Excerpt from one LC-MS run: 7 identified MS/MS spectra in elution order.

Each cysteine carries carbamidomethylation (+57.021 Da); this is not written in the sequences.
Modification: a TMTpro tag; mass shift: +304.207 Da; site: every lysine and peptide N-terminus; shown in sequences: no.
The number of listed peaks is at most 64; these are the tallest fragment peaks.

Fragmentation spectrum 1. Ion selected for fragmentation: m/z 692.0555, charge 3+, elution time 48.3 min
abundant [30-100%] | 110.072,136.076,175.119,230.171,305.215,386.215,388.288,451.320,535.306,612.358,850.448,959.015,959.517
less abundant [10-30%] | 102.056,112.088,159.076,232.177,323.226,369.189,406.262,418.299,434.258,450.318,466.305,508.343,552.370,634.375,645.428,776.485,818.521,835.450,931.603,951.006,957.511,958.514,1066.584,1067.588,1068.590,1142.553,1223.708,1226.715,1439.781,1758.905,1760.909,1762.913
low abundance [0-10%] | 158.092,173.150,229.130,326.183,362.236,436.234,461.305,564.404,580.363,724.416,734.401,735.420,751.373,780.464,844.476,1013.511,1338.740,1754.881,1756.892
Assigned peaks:
m/z 386.215: y4
m/z 305.215: intact tag
m/z 850.448: b5
m/z 612.358: y8²⁺
m/z 136.076: immonium Y
m/z 175.119: y1
m/z 535.306: b2
m/z 369.189: y4-NH3
m/z 406.262: b1
m/z 1223.708: y8
m/z 102.056: immonium E
m/z 634.375: b3
m/z 1439.781: y10
m/z 931.603: y6
m/z 466.305: y6²⁺
m/z 818.521: y5
m/z 1142.553: b7
m/z 112.088: immonium R-NH3
m/z 158.092: y1-NH3
m/z 1338.740: y9
m/z 844.476: b9²⁺
m/z 735.420: b4
m/z 1013.511: b6
Putative IDs:
1. TEVTDYELKPGGR via the M+1 peak: 0.99
Calculated monoisotopic mass: 2072.1399 Da; Precursor neutral mass: 2073.145 Da (M+1 peak); Stretches of unproven order: P10-G12

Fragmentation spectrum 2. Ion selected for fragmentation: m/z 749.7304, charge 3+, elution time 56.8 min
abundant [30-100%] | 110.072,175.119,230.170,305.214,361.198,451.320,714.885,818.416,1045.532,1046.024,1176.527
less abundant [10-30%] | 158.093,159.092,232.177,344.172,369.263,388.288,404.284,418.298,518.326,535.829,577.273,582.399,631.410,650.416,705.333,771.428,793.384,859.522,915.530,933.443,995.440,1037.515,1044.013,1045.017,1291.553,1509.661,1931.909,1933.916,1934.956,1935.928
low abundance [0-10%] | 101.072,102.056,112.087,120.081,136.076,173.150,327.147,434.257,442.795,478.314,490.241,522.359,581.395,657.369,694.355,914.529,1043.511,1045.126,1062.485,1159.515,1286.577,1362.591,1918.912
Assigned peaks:
m/z 818.416: y6
m/z 361.198: y2
m/z 175.119: y1
m/z 1176.527: y9
m/z 714.885: b7²⁺
m/z 305.214: intact tag
m/z 159.092: immonium W
m/z 535.829: b4²⁺
m/z 933.443: y7
m/z 1509.661: y12
m/z 344.172: y2-NH3
m/z 158.093: y1-NH3
m/z 577.273: y4
m/z 369.263: b1²⁺
m/z 1291.553: y10
m/z 705.333: y5
m/z 771.428: b8²⁺
m/z 1362.591: y11
m/z 120.081: immonium F
m/z 102.056: immonium E
m/z 478.314: b3²⁺
m/z 112.087: immonium R-NH3
m/z 442.795: b2²⁺
m/z 1062.485: y8
m/z 101.072: immonium Q
m/z 657.369: b6²⁺
m/z 490.241: y3
Putative IDs:
1. KFADNEDLQSEWR via the M+1 peak: 0.99
Calculated monoisotopic mass: 2245.1624 Da; Precursor neutral mass: 2246.169 Da (M+1 peak); Stretches of unproven order: none

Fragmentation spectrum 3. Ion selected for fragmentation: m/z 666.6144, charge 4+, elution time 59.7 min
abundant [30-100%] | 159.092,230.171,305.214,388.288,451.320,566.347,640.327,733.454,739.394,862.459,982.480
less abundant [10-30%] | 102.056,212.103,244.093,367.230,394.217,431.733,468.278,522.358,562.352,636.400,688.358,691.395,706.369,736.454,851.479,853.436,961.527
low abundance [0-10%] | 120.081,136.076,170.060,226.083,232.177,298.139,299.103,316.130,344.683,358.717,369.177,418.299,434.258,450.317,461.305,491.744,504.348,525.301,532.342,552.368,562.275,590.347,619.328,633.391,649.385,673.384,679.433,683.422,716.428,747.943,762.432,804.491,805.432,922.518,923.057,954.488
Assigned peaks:
m/z 451.320: y1
m/z 159.092: immonium W
m/z 640.327: b3
m/z 733.454: y4
m/z 305.214: intact tag
m/z 982.480: b6
m/z 739.394: b4
m/z 522.358: y2
m/z 853.436: b5
m/z 636.400: y3
m/z 102.056: immonium E
m/z 562.352: internal-EK
m/z 691.395: internal-EEK
m/z 468.278: b1
m/z 367.230: y4²⁺
m/z 212.103: internal-PN
m/z 244.093: internal-NE
m/z 136.076: immonium Y
m/z 226.083: internal-NE-H2O
m/z 804.491: y5
m/z 954.488: a6
m/z 673.384: internal-EEK-H2O
m/z 633.391: internal-EKA
m/z 762.432: internal-EEKA
m/z 525.301: b2
m/z 747.943: y8²⁺
m/z 316.130: internal-EW
m/z 504.348: y2-H2O
m/z 683.422: y7²⁺
m/z 358.717: y4-NH3²⁺
m/z 716.428: y4-NH3
Putative IDs:
1. YGDVNEWEEKAPNAK via the M+1 peak: 0.99
Calculated monoisotopic mass: 2661.4220 Da; Precursor neutral mass: 2662.428 Da (M+1 peak); Stretches of unproven order: E9-K10

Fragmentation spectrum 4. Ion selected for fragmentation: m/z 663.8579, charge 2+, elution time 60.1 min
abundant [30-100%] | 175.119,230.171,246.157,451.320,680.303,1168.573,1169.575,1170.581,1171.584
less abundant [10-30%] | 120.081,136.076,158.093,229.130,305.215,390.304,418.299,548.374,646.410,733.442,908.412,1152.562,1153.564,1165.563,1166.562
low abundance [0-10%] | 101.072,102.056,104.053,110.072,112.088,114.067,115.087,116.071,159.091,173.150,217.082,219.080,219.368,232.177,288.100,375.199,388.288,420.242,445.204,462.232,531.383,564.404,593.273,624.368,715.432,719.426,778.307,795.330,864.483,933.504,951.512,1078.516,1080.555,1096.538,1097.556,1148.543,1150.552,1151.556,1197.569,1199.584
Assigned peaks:
m/z 680.303: y6
m/z 246.157: y2
m/z 175.119: y1
m/z 305.215: intact tag
m/z 418.299: b1
m/z 646.410: b3
m/z 158.093: y1-NH3
m/z 733.442: b4
m/z 390.304: a1
m/z 229.130: y2-NH3
m/z 908.412: y8
m/z 104.053: immonium M
m/z 531.383: b2
m/z 102.056: immonium E
m/z 795.330: y7
m/z 112.088: immonium R-NH3
m/z 217.082: internal-SE
m/z 864.483: b5
m/z 462.232: y4
m/z 715.432: b4-H2O
m/z 593.273: y5
m/z 951.512: b6
m/z 933.504: b6-H2O
m/z 445.204: y4-NH3
m/z 1080.555: b7
m/z 778.307: y7-NH3
m/z 375.199: y3
m/z 219.080: internal-SM
Putative IDs:
1. LLDSMSEAR via the M+1 peak: 0.99
Calculated monoisotopic mass: 1324.6981 Da; Precursor neutral mass: 1325.701 Da (M+1 peak); Stretches of unproven order: none

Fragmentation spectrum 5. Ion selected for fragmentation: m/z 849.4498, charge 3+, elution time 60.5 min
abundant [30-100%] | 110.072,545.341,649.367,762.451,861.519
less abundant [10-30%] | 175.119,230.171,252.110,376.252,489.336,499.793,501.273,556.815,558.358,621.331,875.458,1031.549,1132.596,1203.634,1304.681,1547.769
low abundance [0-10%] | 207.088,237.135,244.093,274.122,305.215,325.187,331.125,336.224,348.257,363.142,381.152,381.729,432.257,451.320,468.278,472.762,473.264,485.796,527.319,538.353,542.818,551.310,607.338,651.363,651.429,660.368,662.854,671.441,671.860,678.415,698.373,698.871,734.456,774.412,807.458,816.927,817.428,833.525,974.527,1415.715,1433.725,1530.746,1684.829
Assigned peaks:
m/z 110.072: immonium H
m/z 861.519: b5
m/z 762.451: b4
m/z 649.367: b3
m/z 545.341: y5
m/z 489.336: b2
m/z 1031.549: y10
m/z 175.119: y1
m/z 1132.596: y11
m/z 1304.681: y13
m/z 376.252: b1
m/z 556.815: b7²⁺
m/z 1203.634: y12
m/z 252.110: internal-HN
m/z 499.793: b6²⁺
m/z 875.458: y8
m/z 621.331: b8²⁺
m/z 1547.769: y15
m/z 734.456: a4
m/z 1433.725: y14
m/z 662.854: b9-H2O²⁺
m/z 432.257: y4
m/z 305.215: intact tag
m/z 671.860: b9²⁺
m/z 1684.829: y16
m/z 774.412: y7
m/z 381.152: internal-HNE
m/z 974.527: y9
m/z 833.525: a5
m/z 363.142: internal-HNE-H2O
m/z 660.368: y6
m/z 237.135: internal-VH
m/z 1530.746: y15-NH3
m/z 244.093: internal-NE
m/z 274.122: internal-IC
m/z 348.257: a1
m/z 1415.715: y14-H2O
m/z 698.871: b10-NH3²⁺
m/z 331.125: internal-TND
m/z 698.373: b10-H2O²⁺
Putative IDs:
1. AICIVHNETATGVTNDISAVR via the M+1 peak: 0.99
Calculated monoisotopic mass: 2544.3291 Da; Precursor neutral mass: 2545.328 Da (M+1 peak); Stretches of unproven order: S18-V20

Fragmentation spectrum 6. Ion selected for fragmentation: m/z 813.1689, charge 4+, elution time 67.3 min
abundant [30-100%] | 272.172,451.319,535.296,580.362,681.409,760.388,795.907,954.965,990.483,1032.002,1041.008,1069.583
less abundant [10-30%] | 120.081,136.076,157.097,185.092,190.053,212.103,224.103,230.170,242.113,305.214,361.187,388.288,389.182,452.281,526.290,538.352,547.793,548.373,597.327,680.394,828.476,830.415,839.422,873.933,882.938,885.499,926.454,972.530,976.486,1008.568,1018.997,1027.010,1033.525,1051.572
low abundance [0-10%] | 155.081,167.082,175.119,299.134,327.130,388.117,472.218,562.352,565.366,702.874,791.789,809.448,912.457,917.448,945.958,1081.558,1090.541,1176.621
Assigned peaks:
m/z 1069.583: y7
m/z 451.319: y1
m/z 1032.002: b17-H2O²⁺
m/z 760.388: b10²⁺
m/z 681.409: y3
m/z 580.362: y2
m/z 535.296: y7²⁺
m/z 795.907: b11²⁺
m/z 990.483: b16²⁺
m/z 954.965: b15²⁺
m/z 1041.008: b17²⁺
m/z 839.422: b12²⁺
m/z 120.081: immonium F
m/z 972.530: y6
m/z 885.499: y5
m/z 680.394: b3
m/z 185.092: internal-PS
m/z 305.214: intact tag
m/z 242.113: internal-PSG
m/z 597.327: b7²⁺
m/z 882.938: b13²⁺
m/z 224.103: internal-PSG-H2O
m/z 926.454: b14²⁺
m/z 157.097: internal-PS-CO
m/z 212.103: internal-PN
m/z 873.933: b13-H2O²⁺
m/z 830.415: b12-H2O²⁺
m/z 828.476: y4
m/z 452.281: b1
m/z 389.182: internal-PSGF
m/z 1051.572: y7-H2O
m/z 547.793: b6²⁺
m/z 526.290: y7-H2O²⁺
m/z 702.874: b9²⁺
m/z 917.448: b14-H2O²⁺
m/z 1176.621: b7-NH3
m/z 565.366: b2
m/z 562.352: y2-H2O
m/z 327.130: internal-PND
m/z 945.958: b15-H2O²⁺
m/z 167.082: internal-PS-H2O
m/z 1090.541: b18²⁺
Putative IDs:
1. FLDEERVPNDASSSGATVPSGFTEK via the M+1 peak: 0.99
Calculated monoisotopic mass: 3247.6494 Da; Precursor neutral mass: 3248.646 Da (M+1 peak); Stretches of unproven order: E4-R6, P8-N9

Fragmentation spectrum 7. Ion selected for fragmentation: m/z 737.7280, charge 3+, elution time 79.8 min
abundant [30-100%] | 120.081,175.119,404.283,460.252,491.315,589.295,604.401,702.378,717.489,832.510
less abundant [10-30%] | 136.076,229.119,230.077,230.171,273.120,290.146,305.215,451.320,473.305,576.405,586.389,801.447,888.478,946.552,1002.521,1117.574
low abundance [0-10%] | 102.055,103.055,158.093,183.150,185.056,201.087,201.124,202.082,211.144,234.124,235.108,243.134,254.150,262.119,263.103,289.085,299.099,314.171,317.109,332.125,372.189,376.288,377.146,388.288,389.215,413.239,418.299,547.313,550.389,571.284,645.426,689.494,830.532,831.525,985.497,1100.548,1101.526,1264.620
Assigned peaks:
m/z 604.401: b3
m/z 120.081: immonium F
m/z 702.378: y6
m/z 491.315: b2
m/z 175.119: y1
m/z 832.510: b5
m/z 404.283: b1
m/z 717.489: b4
m/z 460.252: y4
m/z 589.295: y5
m/z 946.552: b6
m/z 801.447: y7
m/z 586.389: b3-H2O
m/z 1002.521: y9
m/z 888.478: y8
m/z 576.405: a3
m/z 230.077: internal-DN
m/z 473.305: b2-H2O
m/z 229.119: internal-ID
m/z 305.215: intact tag
m/z 290.146: y2
m/z 273.120: y2-NH3
m/z 389.215: y3
m/z 314.171: internal-IEA
m/z 202.082: internal-NS
m/z 985.497: y9-NH3
m/z 376.288: a1
m/z 243.134: internal-IE
m/z 299.099: internal-DNS-H2O
m/z 571.284: y5-H2O
m/z 158.093: y1-NH3
m/z 377.146: internal-DNF
m/z 234.124: internal-NF-CO
m/z 262.119: internal-NF
m/z 102.055: immonium E
m/z 372.189: y3-NH3
m/z 1264.620: y11
m/z 235.108: internal-FD-CO
m/z 263.103: internal-FD
m/z 317.109: internal-DNS
m/z 201.087: internal-EA
m/z 413.239: internal-VIEA
m/z 201.124: internal-SI
Putative IDs:
1. VSIIDNFDNSVIEAVDR via the M+1 peak: 0.99
Calculated monoisotopic mass: 2209.1551 Da; Precursor neutral mass: 2210.162 Da (M+1 peak); Stretches of unproven order: F7-D8

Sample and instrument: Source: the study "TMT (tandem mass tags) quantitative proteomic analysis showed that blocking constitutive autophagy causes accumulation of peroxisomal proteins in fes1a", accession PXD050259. Sample organism: Arabidopsis thaliana. The sample was digested using trypsin. Instrument: Q Exactive HF (fragmentation by HCD).